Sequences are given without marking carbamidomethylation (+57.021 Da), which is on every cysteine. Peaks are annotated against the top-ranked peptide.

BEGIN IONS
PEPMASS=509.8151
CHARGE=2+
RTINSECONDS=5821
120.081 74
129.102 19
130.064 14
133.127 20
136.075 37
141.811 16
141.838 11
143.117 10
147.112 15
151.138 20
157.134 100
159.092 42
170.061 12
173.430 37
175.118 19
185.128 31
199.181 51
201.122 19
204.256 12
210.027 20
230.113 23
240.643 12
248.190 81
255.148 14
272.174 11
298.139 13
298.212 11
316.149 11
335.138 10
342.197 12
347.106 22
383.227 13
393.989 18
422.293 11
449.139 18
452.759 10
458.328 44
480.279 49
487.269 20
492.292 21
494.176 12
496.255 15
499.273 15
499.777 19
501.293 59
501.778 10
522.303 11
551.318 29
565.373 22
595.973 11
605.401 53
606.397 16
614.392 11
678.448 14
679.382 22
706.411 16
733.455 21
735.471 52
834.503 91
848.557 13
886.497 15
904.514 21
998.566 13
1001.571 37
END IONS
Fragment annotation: 151.138 (y1), 248.190 (y2), 458.328 (y4), 605.401 (y5), 733.455 (y6), 834.503 (y7), 185.128 (b2), 133.127 (y1-18), 157.134 (a2), 120.081 (F immonium)
Putative peptide: ALTQFPLPK[+4.0251]
Reliability: very strong
Alternative assignments: n/a
Modified residues: a SILAC label on K9 | Calculated monoisotopic mass: 1017.6161 Da | Mass error: -0.4 ppm | Matched intensity: 33% | Bond coverage: 6 of 8 | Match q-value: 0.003 | Protein: ATP-dependent RNA helicase DHX30 (DHX30, Q7L2E3)

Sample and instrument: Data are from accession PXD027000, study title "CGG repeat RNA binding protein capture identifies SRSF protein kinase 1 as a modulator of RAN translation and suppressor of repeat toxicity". The biological material was derived from Homo sapiens. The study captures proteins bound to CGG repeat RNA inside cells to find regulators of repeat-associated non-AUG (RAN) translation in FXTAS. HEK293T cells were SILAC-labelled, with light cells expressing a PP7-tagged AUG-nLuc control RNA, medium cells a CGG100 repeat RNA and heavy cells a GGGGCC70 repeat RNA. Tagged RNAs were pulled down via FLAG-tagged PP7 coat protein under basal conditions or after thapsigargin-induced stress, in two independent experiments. Triplex SILAC HEK293T, PP7-tagged RNA baits captured with PCP-3xFLAG on M2 FLAG beads; on-bead DTT reduction and trypsin digestion; 50 cm PepMap C18 nano-LC, 180 min gradient; Orbitrap Fusion. Conditions of this sample: strain: HEK293T; material: cells; extract: FLAG pull-down of PP7-tagged RNA. Digestion was done with trypsin. Fragmentation by HCD; spectra measured on Orbitrap Fusion.